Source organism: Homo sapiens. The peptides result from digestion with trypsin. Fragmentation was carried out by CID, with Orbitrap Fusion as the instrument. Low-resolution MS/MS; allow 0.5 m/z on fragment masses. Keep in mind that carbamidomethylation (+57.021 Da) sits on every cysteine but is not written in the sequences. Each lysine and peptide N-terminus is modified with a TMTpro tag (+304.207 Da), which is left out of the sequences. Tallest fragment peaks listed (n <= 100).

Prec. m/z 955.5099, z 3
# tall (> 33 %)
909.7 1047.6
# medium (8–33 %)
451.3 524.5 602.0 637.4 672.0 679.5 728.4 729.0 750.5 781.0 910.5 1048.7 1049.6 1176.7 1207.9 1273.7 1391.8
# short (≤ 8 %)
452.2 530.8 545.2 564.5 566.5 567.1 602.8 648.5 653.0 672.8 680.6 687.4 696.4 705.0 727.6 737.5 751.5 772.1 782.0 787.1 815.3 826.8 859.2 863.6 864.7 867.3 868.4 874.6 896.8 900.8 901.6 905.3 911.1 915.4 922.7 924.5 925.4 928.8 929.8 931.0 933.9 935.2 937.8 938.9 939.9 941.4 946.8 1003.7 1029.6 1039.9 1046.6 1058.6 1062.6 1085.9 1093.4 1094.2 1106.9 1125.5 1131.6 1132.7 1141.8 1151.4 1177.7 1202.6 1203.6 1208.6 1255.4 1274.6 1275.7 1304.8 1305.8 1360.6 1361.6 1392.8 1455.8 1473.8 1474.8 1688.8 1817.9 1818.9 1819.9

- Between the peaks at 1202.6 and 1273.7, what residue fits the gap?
  The gap equals 71.1 and corresponds to alanine (A), which has a residue mass of 71.0.

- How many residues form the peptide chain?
  22 residues.

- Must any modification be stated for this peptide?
  Nope.

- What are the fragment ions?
  451.3 [y(1) +K], 564.5 [y(2) +I], 679.5 [y(3) +D], 750.5 [y(4) +A], 863.6 [y(5) +L], 1047.6 [y(7) +PS], 524.5 [y(7)++], 1176.7 [y(8) +E], 1304.8 [y(9) +Q], 1391.8 [y(10) +S], 696.4 [y(10)++], 648.5 [b(3) +VED], 874.6 [b(5) +PE], 1131.6 [b(8) +EGA], 1202.6 [b(9) +A], 602.0 [b(9)++], 1273.7 [b(10) +A], 637.4 [b(10)++], 1360.6 [b(11) +S], 1473.8 [b(12) +I], 737.5 [b(12)++], 781.0 [b(13)++ +S], 1688.8 [b(14) +Q], 1817.9 [b(15) +E], 909.7 [b(15)++], 1207.9 [b(21)++], 1029.6 [y(7)-H2O], 672.0 [b(11)-H2O++], 728.4 [b(12)-H2O++ or b(4)-NH3], 452.2 [y(1) 13C], 680.6 [y(3) 13C], 751.5 [y(4) 13C], 864.7 [y(5) 13C], 1048.7 [y(7) 13C], 1132.7 [b(8) 13C], 1177.7 [y(8) 13C], 1203.6 [b(9) 13C], 1274.6 [b(10) 13C], 1305.8 [y(9) 13C], 1361.6 [b(11) 13C], 1392.8 [y(10) 13C], 1474.8 [b(12) 13C], 1818.9 [b(15) 13C]

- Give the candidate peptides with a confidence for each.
  VEDPEEGAAASISQEPSLADIK
Match confidence: 0.99
Lower-ranked matches: -

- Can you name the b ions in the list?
  b3, b5, b8, b9, b10, b11, b12, b13, b14, b15 and b21.

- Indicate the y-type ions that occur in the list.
  y1, y2, y3, y4, y5, y7, y8, y9 and y10.